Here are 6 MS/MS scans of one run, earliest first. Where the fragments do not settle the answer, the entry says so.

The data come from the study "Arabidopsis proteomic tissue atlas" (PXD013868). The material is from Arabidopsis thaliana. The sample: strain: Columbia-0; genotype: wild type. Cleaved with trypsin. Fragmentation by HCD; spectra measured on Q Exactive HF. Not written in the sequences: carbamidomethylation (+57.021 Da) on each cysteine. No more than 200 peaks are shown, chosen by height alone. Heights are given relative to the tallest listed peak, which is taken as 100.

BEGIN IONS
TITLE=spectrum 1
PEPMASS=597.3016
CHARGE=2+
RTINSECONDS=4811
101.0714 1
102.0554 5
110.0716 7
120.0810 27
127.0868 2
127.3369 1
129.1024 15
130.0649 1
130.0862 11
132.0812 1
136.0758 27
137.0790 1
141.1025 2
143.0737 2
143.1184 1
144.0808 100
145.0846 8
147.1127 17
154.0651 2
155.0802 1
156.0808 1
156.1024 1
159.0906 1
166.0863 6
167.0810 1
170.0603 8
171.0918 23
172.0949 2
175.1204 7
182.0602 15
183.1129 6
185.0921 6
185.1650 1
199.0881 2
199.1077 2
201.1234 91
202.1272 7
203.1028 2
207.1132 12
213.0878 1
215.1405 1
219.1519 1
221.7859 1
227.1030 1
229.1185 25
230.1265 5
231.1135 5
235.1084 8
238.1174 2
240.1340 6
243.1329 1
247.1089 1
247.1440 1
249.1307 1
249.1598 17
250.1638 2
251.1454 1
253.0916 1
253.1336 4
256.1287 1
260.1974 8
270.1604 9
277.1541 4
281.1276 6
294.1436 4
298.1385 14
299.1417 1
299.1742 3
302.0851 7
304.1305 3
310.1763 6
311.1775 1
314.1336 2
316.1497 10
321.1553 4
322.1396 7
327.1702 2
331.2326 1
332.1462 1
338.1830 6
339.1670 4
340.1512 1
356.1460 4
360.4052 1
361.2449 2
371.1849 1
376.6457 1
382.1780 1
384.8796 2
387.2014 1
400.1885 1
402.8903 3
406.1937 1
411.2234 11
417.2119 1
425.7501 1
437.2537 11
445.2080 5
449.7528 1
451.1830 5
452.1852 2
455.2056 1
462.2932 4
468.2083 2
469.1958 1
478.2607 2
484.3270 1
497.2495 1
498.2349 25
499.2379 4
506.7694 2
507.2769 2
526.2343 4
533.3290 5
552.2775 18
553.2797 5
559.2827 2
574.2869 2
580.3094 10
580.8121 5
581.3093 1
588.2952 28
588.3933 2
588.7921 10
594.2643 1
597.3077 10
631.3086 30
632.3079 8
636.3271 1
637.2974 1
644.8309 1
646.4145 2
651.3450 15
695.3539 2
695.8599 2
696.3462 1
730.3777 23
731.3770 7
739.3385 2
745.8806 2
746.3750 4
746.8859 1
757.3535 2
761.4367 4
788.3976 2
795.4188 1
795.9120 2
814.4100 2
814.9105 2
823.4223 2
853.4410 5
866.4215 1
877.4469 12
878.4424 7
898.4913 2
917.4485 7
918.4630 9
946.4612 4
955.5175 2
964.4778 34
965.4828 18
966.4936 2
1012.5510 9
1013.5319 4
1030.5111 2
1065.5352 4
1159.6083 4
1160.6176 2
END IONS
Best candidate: DLSFVGYTYK as its M+1 isotope, probability 99%
Backbone bonds with an ion: 8 of 9
Order not fixed by the main ion series: D1-L2
Assigned peaks: 201.1234 is a2, 964.4778 is y8, 631.3086 is y5, 136.0758 is imm Y, 120.0810 is imm F, 229.1185 is b2, 730.3777 is y6, 965.4828 is y8 isotope, 147.1127 is y1, 129.1024 is y1-H2O, 298.1385 is b3-H2O, 877.4469 is y7, 207.1132 is internal SF-CO, 130.0862 is y1-NH3, 411.2234 is y3, 316.1497 is b3, 632.3079 is y5 isotope, 235.1084 is internal SF, 731.3770 is y6 isotope, 202.1272 is a2 isotope, 322.1396 is internal GYT, 878.4424 is y7 isotope, 310.1763 is y2, 445.2080 is b4-H2O, 946.4612 is y8-H2O, 304.1305 is internal GYT-H2O, 574.2869 is y4, 966.4936 is y8 2nd isotope, 137.0790 is imm Y isotope, 299.1417 is b3-H2O isotope, 247.1440 is internal FV, 311.1775 is y2 isotope

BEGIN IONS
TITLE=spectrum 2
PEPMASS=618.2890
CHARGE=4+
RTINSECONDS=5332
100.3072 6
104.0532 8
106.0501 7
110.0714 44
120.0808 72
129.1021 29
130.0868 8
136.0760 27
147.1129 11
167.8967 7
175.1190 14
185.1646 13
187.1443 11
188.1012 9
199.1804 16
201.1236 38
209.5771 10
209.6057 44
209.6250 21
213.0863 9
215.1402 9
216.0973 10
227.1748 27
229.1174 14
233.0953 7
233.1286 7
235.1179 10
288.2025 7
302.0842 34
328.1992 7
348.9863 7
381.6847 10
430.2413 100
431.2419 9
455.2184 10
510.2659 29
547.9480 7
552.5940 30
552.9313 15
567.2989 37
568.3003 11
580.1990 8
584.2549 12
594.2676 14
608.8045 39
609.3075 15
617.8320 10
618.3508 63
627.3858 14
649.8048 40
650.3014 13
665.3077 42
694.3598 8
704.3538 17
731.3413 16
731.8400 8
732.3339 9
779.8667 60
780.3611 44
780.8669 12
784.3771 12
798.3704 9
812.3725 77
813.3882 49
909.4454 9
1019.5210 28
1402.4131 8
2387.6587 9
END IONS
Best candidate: DLPHMAFPPYGENFFHHPTGR as its M+3 isotope, probability 99%
Backbone bonds with an ion: 11 of 20
Order not fixed by the main ion series: D1-L2, P3-M5, G11-F15, P18-G20
Assigned peaks: 430.2413 is y4, 812.3725 is b7, 120.0808 is imm F, 779.8667 is y13 2+, 110.0714 is imm H, 665.3077 is b6, 649.8048 is y11 2+, 201.1236 is a2, 567.2989 is y5, 552.5940 is y14 3+, 136.0760 is imm Y, 704.3538 is y6, 731.3413 is y12 2+, 552.9313 is y14 3+ isotope, 175.1190 is y1, 229.1174 is b2, 594.2676 is b5, 650.3014 is y11 2+ isotope, 784.3771 is a7, 568.3003 is y5 isotope, 455.2184 is b8 2+, 235.1179 is internal PH, 431.2419 is y4 isotope, 909.4454 is b8, 731.8400 is y12 2+ isotope, 104.0532 is imm M

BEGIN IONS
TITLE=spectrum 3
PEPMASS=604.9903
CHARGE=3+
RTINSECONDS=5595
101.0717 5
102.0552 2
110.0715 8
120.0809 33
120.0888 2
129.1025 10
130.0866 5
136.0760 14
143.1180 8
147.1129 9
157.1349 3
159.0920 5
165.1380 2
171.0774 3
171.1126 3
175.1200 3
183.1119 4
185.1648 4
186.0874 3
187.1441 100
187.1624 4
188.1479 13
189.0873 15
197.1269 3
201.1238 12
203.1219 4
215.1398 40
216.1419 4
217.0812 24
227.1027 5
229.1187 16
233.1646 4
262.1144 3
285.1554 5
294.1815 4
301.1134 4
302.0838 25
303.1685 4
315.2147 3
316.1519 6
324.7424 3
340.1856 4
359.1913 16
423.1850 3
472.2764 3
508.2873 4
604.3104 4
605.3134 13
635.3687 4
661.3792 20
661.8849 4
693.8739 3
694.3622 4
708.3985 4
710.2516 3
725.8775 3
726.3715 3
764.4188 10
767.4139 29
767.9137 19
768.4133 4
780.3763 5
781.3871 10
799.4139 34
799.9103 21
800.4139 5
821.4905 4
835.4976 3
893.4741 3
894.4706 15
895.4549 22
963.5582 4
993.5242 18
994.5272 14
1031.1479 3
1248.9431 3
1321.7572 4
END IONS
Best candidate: TLFNM[Oxidation]RPDISLFVSR as its M+1 isotope, probability 65% / anything else, probability 35%
Assigned peaks: 187.1441 is a2, 215.1398 is b2, 799.4139 is y13 2+, 120.0809 is imm F, 767.4139 is y13-CH4SO 2+, 799.9103 is y13 2+ isotope, 767.9137 is y13-CH4SO 2+ isotope, 188.1479 is a2 isotope, 316.1519 is internal DIS, 800.4139 is y13 2+ 2nd isotope, 508.2873 is y4, 216.1419 is b2 isotope, 708.3985 is y6, 821.4905 is y7, 768.4133 is y13-CH4SO 2+ 2nd isotope, 725.8775 is y12 2+, 175.1200 is y1, 197.1269 is b2-H2O

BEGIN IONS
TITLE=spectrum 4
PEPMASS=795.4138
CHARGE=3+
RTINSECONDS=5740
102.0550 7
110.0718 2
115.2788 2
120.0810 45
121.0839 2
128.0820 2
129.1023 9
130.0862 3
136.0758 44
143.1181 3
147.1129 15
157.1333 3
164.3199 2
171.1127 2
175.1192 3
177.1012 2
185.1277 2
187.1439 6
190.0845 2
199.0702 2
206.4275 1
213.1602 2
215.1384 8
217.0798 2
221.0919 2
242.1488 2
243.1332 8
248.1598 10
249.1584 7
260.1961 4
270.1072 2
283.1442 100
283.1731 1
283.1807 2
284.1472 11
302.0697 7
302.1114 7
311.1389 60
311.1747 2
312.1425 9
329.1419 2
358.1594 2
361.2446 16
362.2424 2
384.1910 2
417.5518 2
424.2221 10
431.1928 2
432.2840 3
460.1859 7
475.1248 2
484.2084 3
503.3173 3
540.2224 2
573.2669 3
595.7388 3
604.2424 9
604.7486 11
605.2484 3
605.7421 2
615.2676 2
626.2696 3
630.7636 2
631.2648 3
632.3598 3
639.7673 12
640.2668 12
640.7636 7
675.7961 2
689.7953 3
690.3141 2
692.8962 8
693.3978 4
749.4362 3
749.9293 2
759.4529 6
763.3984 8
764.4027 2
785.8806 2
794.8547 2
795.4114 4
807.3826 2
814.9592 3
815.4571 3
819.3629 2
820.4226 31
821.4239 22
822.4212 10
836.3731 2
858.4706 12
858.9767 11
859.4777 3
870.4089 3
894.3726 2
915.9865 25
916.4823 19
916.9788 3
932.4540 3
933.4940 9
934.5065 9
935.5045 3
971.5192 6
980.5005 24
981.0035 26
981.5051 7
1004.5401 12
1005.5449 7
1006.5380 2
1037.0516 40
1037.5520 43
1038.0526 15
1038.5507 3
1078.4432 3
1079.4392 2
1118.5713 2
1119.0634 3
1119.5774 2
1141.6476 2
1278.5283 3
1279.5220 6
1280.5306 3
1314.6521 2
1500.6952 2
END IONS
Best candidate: FYLEDSMISRPGLDGEIVTIK as its M+1 isotope, probability 99%
Backbone bonds with an ion: 13 of 20
Order not fixed by the main ion series: S9-R10, P11-D14, G15-V18
Assigned peaks: 283.1442 is a2, 311.1389 is b2, 120.0810 is imm F, 136.0758 is imm Y, 1037.5520 is y19 2+ isotope, 1037.0516 is y19 2+, 981.0035 is y18 2+ isotope, 915.9865 is y17 2+, 980.5005 is y18 2+, 916.4823 is y17 2+ isotope, 361.2446 is y3, 147.1129 is y1, 1038.0526 is y19 2+ 2nd isotope, 858.4706 is y16 2+, 858.9767 is y16 2+ isotope, 284.1472 is a2 isotope, 424.2221 is b3, 129.1023 is y1-H2O, 312.1425 is b2 isotope, 243.1332 is internal LE, 215.1384 is internal TI, 692.8962 is y13 2+, 981.5051 is y18 2+ 2nd isotope, 102.0550 is imm E, 187.1439 is internal TI-CO, 759.4529 is y7, 693.3978 is y13 2+ isotope, 260.1961 is y2, 130.0862 is y1-NH3, 1119.0634 is y20 2+ isotope, 916.9788 is y17 2+ 2nd isotope, 143.1181 is internal GL-CO, 814.9592 is y15 2+, 749.4362 is y14 2+, 815.4571 is y15 2+ isotope, 1038.5507 is y19 2+ 3rd isotope, 859.4777 is y16 2+ 2nd isotope, 1141.6476 is y11, 1118.5713 is y20 2+, 171.1127 is internal GL, 213.1602 is internal IV, 690.3141 is b12-NH3 2+, 358.1594 is internal LED, 121.0839 is imm F isotope

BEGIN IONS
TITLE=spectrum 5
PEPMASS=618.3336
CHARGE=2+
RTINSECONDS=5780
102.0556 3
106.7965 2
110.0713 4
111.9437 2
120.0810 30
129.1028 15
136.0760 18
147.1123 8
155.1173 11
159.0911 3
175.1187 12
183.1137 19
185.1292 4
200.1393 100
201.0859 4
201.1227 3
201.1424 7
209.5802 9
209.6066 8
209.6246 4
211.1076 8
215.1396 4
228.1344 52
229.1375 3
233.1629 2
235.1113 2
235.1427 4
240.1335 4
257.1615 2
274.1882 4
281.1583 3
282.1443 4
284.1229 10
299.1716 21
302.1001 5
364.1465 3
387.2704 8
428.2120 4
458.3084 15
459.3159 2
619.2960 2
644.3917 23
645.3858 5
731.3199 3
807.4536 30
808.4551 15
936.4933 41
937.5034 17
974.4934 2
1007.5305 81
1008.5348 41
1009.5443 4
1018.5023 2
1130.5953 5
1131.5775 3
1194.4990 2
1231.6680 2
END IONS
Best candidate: NLAEYWALVR as its M+1 isotope, probability 99%
Backbone bonds with an ion: 8 of 9
From protein: Glutathione S-transferase TCHQD (TCHQD, O80662)
Order not fixed by the main ion series: N1-L2
Assigned peaks: 200.1393 is a2, 1007.5305 is y8, 228.1344 is b2, 1008.5348 is y8 isotope, 936.4933 is y7, 807.4536 is y6, 644.3917 is y5, 299.1716 is b3, 136.0760 is imm Y, 937.5034 is y7 isotope, 458.3084 is y4, 808.4551 is y6 isotope, 175.1187 is y1, 211.1076 is b2-NH3, 387.2704 is y3, 201.1424 is a2 isotope, 274.1882 is y2, 282.1443 is b3-NH3, 1009.5443 is y8 2nd isotope, 185.1292 is internal LA, 201.0859 is internal AE, 428.2120 is b4, 159.0911 is imm W, 229.1375 is b2 isotope, 102.0556 is imm E, 281.1583 is b3-H2O, 257.1615 is y2-NH3, 459.3159 is y4 isotope

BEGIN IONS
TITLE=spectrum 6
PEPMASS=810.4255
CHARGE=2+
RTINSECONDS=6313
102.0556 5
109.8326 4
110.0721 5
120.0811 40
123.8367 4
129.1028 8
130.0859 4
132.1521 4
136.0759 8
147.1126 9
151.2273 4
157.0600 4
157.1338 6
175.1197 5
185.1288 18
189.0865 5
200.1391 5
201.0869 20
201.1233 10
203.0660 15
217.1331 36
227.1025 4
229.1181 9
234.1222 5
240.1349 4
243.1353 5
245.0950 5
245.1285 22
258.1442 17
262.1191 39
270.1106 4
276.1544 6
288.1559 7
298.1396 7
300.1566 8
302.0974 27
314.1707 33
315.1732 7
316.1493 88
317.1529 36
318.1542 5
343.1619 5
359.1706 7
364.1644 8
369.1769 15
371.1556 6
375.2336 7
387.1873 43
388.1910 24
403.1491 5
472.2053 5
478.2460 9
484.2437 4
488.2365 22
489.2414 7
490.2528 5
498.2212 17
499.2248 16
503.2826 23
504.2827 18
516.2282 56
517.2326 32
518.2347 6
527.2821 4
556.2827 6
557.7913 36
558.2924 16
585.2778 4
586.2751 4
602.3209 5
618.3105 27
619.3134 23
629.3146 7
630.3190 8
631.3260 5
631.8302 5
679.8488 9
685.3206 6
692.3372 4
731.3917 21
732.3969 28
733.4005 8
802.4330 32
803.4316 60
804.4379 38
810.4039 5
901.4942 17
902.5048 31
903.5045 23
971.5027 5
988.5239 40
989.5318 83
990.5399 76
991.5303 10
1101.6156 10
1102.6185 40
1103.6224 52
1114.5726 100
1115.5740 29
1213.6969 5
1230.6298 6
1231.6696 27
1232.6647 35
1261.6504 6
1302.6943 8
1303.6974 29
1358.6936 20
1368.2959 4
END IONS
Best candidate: SDLAEISVAIDNLEK as its M+3 isotope, probability 99%
Backbone bonds with an ion: 12 of 14
Order not fixed by the main ion series: S1-D2, N12-L13
Assigned peaks: 1114.5726 is b11, 316.1493 is b3, 989.5318 is y9 isotope, 990.5399 is y9 2nd isotope, 803.4316 is y7 isotope, 516.2282 is b5, 1103.6224 is y10 2nd isotope, 387.1873 is b4, 1102.6185 is y10 isotope, 988.5239 is y9, 804.4379 is y7 2nd isotope, 317.1529 is b3 isotope, 314.1707 is internal LAE, 517.2326 is b5 isotope, 802.4330 is y7, 902.5048 is y8 isotope, 1115.5740 is b11 isotope, 732.3969 is y6 isotope, 618.3105 is y5, 388.1910 is b4 isotope, 903.5045 is y8 2nd isotope, 503.2826 is y4, 619.3134 is y5 isotope, 488.2365 is a5, 731.3917 is y6, 504.2827 is y4 isotope, 258.1442 is y2-H2O, 901.4942 is y8, 498.2212 is b5-H2O, 369.1769 is b4-H2O, 203.0660 is b2, 1101.6156 is y10, 147.1126 is y1, 733.4005 is y6 2nd isotope, 300.1566 is internal DLA, 129.1028 is y1-H2O, 630.3190 is b6 isotope, 489.2414 is a5 isotope, 315.1732 is internal LAE isotope, 629.3146 is b6, 298.1396 is b3-H2O, 288.1559 is a3, 518.2347 is b5 2nd isotope, 276.1544 is y2, 343.1619 is internal IDN, 472.2053 is internal DNLE, 102.0556 is imm E, 318.1542 is b3 2nd isotope, 971.5027 is y9-NH3, 631.3260 is b6 2nd isotope, 130.0859 is y1-NH3